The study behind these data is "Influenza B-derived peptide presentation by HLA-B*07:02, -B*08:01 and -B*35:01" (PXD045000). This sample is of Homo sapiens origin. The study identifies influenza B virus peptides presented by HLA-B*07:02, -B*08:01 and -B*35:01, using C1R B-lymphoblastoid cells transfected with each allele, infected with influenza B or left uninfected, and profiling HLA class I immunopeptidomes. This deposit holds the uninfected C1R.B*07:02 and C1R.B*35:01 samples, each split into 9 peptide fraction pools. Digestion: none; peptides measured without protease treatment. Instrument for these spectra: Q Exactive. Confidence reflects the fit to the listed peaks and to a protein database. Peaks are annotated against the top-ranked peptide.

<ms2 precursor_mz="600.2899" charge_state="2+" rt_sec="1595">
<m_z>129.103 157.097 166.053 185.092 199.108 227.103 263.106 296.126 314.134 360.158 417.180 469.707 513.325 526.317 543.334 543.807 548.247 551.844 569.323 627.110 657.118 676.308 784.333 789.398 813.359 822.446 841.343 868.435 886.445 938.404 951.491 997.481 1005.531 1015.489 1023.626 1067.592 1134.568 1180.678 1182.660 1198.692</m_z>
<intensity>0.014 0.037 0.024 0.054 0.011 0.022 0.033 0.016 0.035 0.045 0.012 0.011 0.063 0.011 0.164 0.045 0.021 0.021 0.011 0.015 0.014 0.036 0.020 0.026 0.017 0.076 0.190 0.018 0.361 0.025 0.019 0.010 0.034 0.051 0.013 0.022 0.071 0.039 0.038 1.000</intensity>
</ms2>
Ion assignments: 166.053 y1 +M[+15.9949] | 548.247 y4 +RPE | 676.308 y5 +Q | 789.398 y6 +L | 886.445 y7 +P | 1015.489 y8 +E | 185.092 b2 +SP | 314.134 b3 +E | 822.446 y7-CH4SO | 868.435 y7-H2O | 951.491 y8-CH4SO | 997.481 y8-H2O | 296.126 b3-H2O | 157.097 a2
Sequences that fit:
1. SPEPLQRPEM[+15.9949]: 99%
Mass error: +0.0 ppm; Bonds covered: 6 of 9; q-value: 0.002; Neutral mass: 1198.565 Da